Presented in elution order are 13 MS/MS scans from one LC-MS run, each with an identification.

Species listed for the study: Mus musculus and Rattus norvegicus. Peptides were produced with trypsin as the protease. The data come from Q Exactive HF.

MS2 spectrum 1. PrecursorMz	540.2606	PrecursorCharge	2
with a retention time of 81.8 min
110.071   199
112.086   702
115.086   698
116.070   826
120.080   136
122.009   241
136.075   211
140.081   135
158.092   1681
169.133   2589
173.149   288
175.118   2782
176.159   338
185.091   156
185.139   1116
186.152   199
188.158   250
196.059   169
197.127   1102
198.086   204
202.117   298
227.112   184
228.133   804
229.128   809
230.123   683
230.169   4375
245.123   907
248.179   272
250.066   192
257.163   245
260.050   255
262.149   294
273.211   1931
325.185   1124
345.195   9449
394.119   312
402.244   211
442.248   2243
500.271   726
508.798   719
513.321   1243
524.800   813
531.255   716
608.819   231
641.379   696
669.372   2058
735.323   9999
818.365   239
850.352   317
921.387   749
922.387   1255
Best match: (tmt)-DPVQC(mmts)SR
Assignment confidence: fairly confident, 95%
Calculated mass: 1078.5102 Da | Precursor error: -3.3 ppm
Peak assignments:
immonium R-NH3	112.086
y1-NH3	158.092
int(PV-CO)	169.133
y1	175.118
int(PV)	197.127
int(VQ)	228.133
tag ion	230.169
y2-NH3	245.123
y2	262.149
int(PVQ)	325.185
b1	345.195
y3-NH3	394.119
b2	442.248
a3	513.321
precursor-H2O^2	531.255
a4	641.379
b4	669.372
y6	735.323
b5	818.365

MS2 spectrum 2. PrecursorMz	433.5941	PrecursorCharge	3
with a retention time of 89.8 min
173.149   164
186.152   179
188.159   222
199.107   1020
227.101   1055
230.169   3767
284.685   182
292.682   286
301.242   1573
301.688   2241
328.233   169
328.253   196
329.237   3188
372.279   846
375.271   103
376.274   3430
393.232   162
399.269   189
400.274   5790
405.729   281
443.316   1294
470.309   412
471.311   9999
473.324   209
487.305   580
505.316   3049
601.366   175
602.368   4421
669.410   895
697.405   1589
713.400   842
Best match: (tmt)-VAAPEPEK(tmt)
Assignment confidence: confident, 99%
Calculated mass: 1297.7647 Da | Precursor error: -3.3 ppm
Peak assignments:
int(PE-CO)	199.107
int(PE)	227.101
tag ion	230.169
y3-H2O^2	292.682
a1	301.242
y3^2	301.688
b1	329.237
a2	372.279
y1	376.274
b2	400.274
y5-H2O^2	405.729
a3	443.316
b3	471.311
y2-H2O	487.305
y2	505.316
y3	602.368
a5	669.410
b5	697.405
y4-H2O	713.400

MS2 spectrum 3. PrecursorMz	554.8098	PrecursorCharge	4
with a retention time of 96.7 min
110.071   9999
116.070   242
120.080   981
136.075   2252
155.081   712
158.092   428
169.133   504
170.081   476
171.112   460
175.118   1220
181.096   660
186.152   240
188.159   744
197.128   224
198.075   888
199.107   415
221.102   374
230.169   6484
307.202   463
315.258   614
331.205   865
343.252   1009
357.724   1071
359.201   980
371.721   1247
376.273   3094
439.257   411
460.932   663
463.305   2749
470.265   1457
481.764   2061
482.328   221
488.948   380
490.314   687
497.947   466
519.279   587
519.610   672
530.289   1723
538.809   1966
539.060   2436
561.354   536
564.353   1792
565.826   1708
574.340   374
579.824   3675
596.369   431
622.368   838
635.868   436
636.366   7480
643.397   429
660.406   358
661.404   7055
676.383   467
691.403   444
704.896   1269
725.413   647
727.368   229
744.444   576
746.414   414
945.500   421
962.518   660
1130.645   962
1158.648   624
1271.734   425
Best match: (tmt)-LRNEYGPVLHM(ox)PTSK(tmt)
Assignment confidence: confident, 99%
Calculated mass: 2215.2189 Da | Precursor error: -4.0 ppm
Peak assignments:
immonium H	110.071
immonium Y	136.075
int(GP)	155.081
int(PV-CO)	169.133
int(PT-CO)	171.112
int(PT-H2O)	181.096
int(PV)	197.128
int(PT)	199.107
tag ion	230.169
b3^2	307.202
a1	315.258
y4^2	331.205
b1	343.252
b4^2	371.721
y1	376.273
y2	463.305
b10^3	470.265
b6^2	481.764
b2-NH3	482.328
b11^3	519.279
b11^3 M+1	519.610
b7^2	530.289
precursor-CH4SO^4	538.809
precursor-CH4SO^4 M+1	539.060
y3	564.353
b8^2	579.824
b3-NH3	596.369
b9^2	636.366
y4-H2O	643.397
y4	661.404
b10^2	704.896
b4-NH3	725.413
y5-CH4SO	744.444
y6	945.500
b6	962.518
a8	1130.645
b8	1158.648
b9	1271.734

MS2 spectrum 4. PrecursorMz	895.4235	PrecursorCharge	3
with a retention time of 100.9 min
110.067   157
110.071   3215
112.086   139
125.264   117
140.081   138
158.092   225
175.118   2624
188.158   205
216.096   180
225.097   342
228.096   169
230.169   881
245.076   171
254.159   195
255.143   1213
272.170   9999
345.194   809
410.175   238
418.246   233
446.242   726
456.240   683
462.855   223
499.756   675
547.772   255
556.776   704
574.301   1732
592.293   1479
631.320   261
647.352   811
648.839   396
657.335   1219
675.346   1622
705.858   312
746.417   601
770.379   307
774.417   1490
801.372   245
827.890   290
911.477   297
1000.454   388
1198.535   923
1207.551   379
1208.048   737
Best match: (tmt)-DTQTVHSNALNEDTQDELGDPR
Assignment confidence: confident, 99%
Calculated mass: 2683.2524 Da | Precursor error: -1.4 ppm
Peak assignments:
immonium H	110.071
immonium R-NH3	112.086
y1-NH3	158.092
y1	175.118
int(HS)	225.097
tag ion	230.169
int(ED)	245.076
y2-H2O	254.159
y2-NH3	255.143
y2	272.170
b1	345.194
int(HSNA)	410.175
a2	418.246
b2	446.242
b6^2	456.240
b7^2	499.756
b8-H2O^2	547.772
b8^2	556.776
b3	574.301
b9^2	592.293
a4	647.352
b10^2	648.839
b4-H2O	657.335
b4	675.346
b11^2	705.858
a5	746.417
b12^2	770.379
b5	774.417
y7	801.372
b13^2	827.890
b6	911.477
b20-NH3^2	1198.535

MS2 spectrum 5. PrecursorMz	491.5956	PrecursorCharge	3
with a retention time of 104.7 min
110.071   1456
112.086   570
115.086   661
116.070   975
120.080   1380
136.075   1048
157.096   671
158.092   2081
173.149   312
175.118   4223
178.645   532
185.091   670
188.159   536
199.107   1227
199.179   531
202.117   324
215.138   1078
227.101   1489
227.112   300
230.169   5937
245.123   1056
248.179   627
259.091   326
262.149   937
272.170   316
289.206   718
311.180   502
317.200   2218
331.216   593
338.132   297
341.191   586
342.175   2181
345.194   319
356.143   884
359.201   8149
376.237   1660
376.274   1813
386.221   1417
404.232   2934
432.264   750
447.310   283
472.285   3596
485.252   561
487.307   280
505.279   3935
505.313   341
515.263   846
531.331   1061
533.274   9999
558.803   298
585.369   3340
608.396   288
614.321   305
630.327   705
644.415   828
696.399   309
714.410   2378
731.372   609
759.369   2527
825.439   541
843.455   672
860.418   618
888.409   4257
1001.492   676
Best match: (tmt)-SSEPEEIIPSR
Assignment confidence: confident, 99%
Calculated mass: 1471.7721 Da | Precursor error: -4.9 ppm
Peak assignments:
immonium R-NH3	112.086
int(PS-CO)	157.096
y1-NH3	158.092
y1	175.118
int(PS)	185.091
int(EP-CO)	199.107
int(EP)	227.101
tag ion	230.169
y2-NH3	245.123
int(EE)	259.091
y2	262.149
a1	289.206
b1	317.200
int(EPE-H2O)	338.132
y3-H2O	341.191
y3-NH3	342.175
int(EPE)	356.143
y3	359.201
a2	376.237
b2-H2O	386.221
b2	404.232
y4	472.285
a3	505.279
b3-H2O	515.263
b3	533.274
y5	585.369
b4	630.327
y6-H2O	696.399
y6	714.410
a5	731.372
b5	759.369
y7-H2O	825.439
y7	843.455
a6	860.418
b6	888.409
b7	1001.492

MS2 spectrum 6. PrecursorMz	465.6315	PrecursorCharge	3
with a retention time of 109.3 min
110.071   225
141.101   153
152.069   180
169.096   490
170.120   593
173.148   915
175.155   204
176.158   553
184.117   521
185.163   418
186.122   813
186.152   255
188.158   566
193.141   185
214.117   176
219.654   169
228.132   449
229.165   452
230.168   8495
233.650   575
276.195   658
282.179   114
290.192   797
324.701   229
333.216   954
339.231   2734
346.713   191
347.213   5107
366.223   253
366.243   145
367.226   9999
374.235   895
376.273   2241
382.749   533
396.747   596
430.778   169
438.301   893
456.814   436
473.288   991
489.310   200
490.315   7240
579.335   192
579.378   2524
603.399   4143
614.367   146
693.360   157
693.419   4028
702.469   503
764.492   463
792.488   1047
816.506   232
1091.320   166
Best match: (tmt)-HVLNVLNK(tmt)
Assignment confidence: confident, 99%
Calculated mass: 1393.8811 Da | Precursor error: -6.0 ppm
Peak assignments:
immonium H	110.071
b1^2	184.117
int(NV-CO)	186.122
int(NV)	214.117
int(LN)	228.132
tag ion	230.168
b2^2	233.650
b3^2	290.192
a1	339.231
b4^2	347.213
b1	367.226
y1	376.273
b5^2	396.747
a2	438.301
y2-NH3	473.288
y2	490.315
b3	579.378
y3	603.399
b4	693.419
y4	702.469
a5	764.492
b5	792.488
y5	816.506

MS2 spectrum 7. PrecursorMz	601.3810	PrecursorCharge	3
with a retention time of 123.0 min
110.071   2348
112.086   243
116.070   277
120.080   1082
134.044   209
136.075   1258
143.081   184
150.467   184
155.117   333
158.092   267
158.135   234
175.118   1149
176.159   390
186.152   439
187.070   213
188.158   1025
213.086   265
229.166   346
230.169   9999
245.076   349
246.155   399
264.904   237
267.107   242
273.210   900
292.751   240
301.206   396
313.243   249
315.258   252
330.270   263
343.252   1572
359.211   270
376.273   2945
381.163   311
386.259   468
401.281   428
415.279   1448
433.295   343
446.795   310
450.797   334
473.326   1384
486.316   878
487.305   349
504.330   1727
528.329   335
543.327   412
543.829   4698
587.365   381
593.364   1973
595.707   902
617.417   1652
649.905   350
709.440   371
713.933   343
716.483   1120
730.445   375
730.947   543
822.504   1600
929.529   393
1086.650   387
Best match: (tmt)-IK(tmt)EAADVIQK(tmt)
Assignment confidence: confident, 99%
Calculated mass: 1801.1282 Da | Precursor error: -3.9 ppm
Peak assignments:
int(AA)	143.081
int(AD)	187.070
tag ion	230.169
a1	315.258
b1	343.252
y1	376.273
b3^2	415.279
b4^2	450.797
b5^2	486.316
int(K(tmt)E)	487.305
y2	504.330
b6^2	543.829
b7^2	593.364
precursor-NH3^3	595.707
y3	617.417
b8^2	649.905
b9^2	713.933
y4	716.483
y9^2	730.445
y9^2 M+1	730.947
b6	1086.650

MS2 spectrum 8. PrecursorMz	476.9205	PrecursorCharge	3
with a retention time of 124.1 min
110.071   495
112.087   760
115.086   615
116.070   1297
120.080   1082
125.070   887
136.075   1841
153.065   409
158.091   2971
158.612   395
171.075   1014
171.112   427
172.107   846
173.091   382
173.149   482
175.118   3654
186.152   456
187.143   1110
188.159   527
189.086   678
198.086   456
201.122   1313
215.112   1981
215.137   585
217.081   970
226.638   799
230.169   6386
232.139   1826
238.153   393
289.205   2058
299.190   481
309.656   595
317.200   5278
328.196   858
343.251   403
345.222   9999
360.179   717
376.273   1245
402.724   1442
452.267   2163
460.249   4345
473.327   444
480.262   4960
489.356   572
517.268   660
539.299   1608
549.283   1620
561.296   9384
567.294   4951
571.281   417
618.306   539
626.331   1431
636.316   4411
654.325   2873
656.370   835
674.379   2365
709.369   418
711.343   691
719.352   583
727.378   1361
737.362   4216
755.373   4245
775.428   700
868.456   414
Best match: (tmt)-SYSSTLTDLGR
Assignment confidence: confident, 99%
Calculated mass: 1427.7459 Da | Precursor error: -4.4 ppm
Peak assignments:
immonium R-NH3	112.087
immonium Y	136.075
y1-NH3	158.091
int(ST-H2O)	171.075
int(LG)	171.112
y1	175.118
int(TL-CO)	187.143
int(ST)	189.086
y2-NH3	215.112
int(TL)	215.137
int(TD)	217.081
tag ion	230.169
y2	232.139
a1	289.205
b1	317.200
y3-NH3	328.196
y3	345.222
a2	452.267
y4	460.249
b2	480.262
a3	539.299
b3-H2O	549.283
y5	561.296
b3	567.294
a4	626.331
b4-H2O	636.316
b4	654.325
y6-H2O	656.370
y6	674.379
a5	727.378
b5-H2O	737.362
b5	755.373
y7	775.428
b6	868.456

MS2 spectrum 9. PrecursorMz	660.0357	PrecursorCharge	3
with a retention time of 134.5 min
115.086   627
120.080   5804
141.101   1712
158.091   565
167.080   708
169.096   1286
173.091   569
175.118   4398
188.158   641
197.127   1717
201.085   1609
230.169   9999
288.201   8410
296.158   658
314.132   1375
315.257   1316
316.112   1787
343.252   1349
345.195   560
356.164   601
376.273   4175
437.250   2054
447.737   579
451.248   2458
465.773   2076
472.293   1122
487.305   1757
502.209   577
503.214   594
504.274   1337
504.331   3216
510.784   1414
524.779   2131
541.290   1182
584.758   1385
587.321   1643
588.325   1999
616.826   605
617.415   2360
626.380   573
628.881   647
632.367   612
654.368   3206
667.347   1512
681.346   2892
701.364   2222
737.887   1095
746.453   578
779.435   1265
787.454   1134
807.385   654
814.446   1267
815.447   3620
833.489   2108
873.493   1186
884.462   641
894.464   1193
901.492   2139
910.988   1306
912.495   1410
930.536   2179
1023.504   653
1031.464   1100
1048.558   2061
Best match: (tmt)-DRGLTEFPSELQK(tmt)
Assignment confidence: confident, 99%
Calculated mass: 1977.0937 Da | Precursor error: -4.2 ppm
Peak assignments:
immonium F	120.080
tag ion	230.169
int(PSE)	314.132
b1	345.195
y1	376.273
b6^2	451.248
y6^2	465.773
y2-NH3	487.305
y2	504.331
b7^2	524.779
b3-NH3	541.290
b9^2	616.826
y3	617.415
b10^2	681.346
b11^2	737.887
y4	746.453
y5	833.489
a6	873.493
b6-NH3	884.462
b6	901.492
y6	930.536
b7	1048.558

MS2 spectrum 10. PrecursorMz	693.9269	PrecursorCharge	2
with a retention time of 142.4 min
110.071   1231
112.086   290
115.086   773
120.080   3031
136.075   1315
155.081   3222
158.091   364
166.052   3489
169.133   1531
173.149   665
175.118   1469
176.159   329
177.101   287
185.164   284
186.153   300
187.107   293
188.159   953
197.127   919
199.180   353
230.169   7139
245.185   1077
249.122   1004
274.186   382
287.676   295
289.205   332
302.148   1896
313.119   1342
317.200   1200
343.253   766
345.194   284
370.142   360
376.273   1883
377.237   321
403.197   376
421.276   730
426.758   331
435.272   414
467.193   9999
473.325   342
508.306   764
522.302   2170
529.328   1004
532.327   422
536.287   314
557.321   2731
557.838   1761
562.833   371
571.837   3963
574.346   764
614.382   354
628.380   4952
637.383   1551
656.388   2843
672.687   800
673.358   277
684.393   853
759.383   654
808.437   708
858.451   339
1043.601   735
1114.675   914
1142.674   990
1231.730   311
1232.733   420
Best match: (tmt)-STRVPVSSVLI
Assignment confidence: confident, 98%
Calculated mass: 1385.8445 Da | Precursor error: -3.8 ppm
Peak assignments:
immonium R-NH3	112.086
tag ion	230.169
y2	245.185
a1	289.205
b1	317.200
b6-NH3^2	426.758
b6^2	435.272
b8^2	522.302
b3-NH3	557.321
b9-H2O^2	562.833
b9^2	571.837
b3	574.346
b10^2	628.380
b4-NH3	656.388
b8	1043.601
a9	1114.675
b9	1142.674

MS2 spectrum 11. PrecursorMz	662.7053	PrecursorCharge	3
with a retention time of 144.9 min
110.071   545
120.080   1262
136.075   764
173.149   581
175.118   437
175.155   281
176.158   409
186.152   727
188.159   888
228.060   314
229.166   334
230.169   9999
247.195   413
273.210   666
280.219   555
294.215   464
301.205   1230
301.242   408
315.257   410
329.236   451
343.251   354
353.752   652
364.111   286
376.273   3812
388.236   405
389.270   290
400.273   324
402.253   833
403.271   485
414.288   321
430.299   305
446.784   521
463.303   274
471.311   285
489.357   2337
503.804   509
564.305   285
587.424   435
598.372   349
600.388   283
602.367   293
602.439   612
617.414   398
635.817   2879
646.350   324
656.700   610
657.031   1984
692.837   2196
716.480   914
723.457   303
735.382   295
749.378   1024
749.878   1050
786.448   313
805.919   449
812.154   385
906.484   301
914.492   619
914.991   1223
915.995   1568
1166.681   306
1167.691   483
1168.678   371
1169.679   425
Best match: (tmt)-K(tmt)FASGGC(mmts)DNLIK(tmt)
Assignment confidence: confident, 99%
Calculated mass: 1985.1047 Da | Precursor error: -5.3 ppm
Peak assignments:
immonium F	120.080
tag ion	230.169
b1^2	294.215
y1	376.273
b3^2	403.271
b4^2	446.784
y2	489.357
b6^2	503.804
b1	587.424
y3	602.439
b8^2	635.817
precursor-H2O^3	656.700
precursor-NH3^3	657.031
b9^2	692.837
y4	716.480
b10^2	749.378
b10^2 M+1	749.878
b11^2	805.919

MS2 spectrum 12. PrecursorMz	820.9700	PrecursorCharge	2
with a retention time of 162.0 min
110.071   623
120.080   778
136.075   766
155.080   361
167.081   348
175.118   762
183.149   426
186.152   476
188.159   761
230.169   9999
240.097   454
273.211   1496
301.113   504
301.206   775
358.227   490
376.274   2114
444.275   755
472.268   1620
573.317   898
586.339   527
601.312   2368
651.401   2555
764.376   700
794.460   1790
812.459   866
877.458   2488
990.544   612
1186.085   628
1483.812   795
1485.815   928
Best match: (tmt)-AGNEYLIFQK(tmt)
Assignment confidence: confident, 99%
Calculated mass: 1639.9339 Da | Precursor error: -5.2 ppm
Peak assignments:
immonium F	120.080
immonium Y	136.075
tag ion	230.169
a1	273.211
int(GNE)	301.113
b1	301.206
b2	358.227
y1	376.274
a3	444.275
b3	472.268
a4	573.317
b4	601.312
y3	651.401
b5	764.376
precursor-NH3^2	812.459
b6	877.458
b7	990.544

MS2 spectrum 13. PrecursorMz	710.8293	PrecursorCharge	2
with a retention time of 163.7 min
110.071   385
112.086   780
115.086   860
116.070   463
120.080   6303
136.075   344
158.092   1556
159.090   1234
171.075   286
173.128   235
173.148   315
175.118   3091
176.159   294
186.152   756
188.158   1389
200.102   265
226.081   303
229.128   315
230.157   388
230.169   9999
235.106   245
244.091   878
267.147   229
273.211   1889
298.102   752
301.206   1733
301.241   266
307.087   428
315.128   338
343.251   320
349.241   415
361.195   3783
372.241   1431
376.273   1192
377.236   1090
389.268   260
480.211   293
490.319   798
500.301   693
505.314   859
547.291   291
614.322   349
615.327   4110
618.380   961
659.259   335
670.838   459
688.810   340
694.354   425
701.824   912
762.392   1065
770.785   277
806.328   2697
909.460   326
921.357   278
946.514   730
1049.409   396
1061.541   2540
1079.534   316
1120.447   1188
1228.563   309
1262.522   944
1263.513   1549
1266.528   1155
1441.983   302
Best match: (tmt)-AAQDFFSTC(mmts)R
Assignment confidence: confident, 99%
Calculated mass: 1419.6478 Da | Precursor error: -2.6 ppm
Peak assignments:
immonium R-NH3	112.086
immonium F	120.080
y1-NH3	158.092
y1	175.118
int(AQ)	200.102
tag ion	230.169
int(FS)	235.106
int(QD)	244.091
a1	273.211
b1	301.206
y2-NH3	307.087
int(AQD)	315.128
b2	372.241
b3	500.301
b4	615.327
y5	659.259
precursor-H2O^2	701.824
b5	762.392
y6	806.328
b6	909.460
y7	921.357
y8	1049.409
b8-H2O	1079.534
y9	1120.447